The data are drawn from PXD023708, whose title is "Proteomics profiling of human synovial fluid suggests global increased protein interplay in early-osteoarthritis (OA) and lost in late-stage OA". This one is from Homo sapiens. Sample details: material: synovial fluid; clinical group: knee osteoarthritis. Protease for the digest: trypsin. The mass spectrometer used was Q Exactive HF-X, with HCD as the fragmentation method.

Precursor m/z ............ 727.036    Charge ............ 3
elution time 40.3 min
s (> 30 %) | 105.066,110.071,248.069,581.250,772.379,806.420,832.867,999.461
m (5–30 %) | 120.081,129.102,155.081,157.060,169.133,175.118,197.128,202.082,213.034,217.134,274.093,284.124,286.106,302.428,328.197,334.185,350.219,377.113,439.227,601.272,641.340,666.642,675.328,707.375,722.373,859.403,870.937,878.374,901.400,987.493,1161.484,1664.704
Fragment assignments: 175.118 y1 +R; 675.328 y6; 772.379 y7 +P; 859.403 y8 +S; 987.493 y9 +K; 806.420 y16(2+); 870.937 y17(2+) +E; 197.128 b2 +(+26)-LG; 439.227 b4 +NQ; 169.133 a2; 284.124 int. EPG
Possible sequences:
1. (+26)-LGNQEPGGQTALKSPPGVC(cam)SR [35%]
Neutral mass: 2178.086 Da